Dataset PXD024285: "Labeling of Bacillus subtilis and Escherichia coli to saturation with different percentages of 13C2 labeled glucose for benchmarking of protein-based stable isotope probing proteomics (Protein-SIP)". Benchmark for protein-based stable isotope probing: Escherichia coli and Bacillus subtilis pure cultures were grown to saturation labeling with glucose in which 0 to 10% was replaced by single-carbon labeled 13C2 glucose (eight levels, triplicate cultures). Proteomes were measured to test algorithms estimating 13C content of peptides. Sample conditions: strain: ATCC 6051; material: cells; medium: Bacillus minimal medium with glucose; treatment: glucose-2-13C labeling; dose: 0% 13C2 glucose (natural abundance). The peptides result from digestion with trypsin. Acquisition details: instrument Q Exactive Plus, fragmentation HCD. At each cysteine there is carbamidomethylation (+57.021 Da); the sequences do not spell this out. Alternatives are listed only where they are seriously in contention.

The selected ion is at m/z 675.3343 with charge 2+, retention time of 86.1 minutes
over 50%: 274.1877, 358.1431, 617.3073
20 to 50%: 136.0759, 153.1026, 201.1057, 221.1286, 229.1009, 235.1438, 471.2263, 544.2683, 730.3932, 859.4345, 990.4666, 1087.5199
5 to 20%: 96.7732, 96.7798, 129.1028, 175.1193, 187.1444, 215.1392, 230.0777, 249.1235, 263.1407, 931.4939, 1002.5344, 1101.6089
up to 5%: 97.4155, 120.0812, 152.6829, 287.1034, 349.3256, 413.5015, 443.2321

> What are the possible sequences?
VYPMEIPMDVR
ID confidence: 0.99

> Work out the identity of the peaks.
{"136.0759": "immonium Y", "175.1193": "y1", "201.1057": "internal PM-CO", "229.1009": "internal PM", "235.1438": "a2", "263.1407": "b2", "274.1877": "y2", "358.1431": "internal PME", "471.2263": "internal PMEI", "544.2683": "y9^2", "617.3073": "y5", "730.3932": "y6", "859.4345": "y7", "1087.5199": "y9"}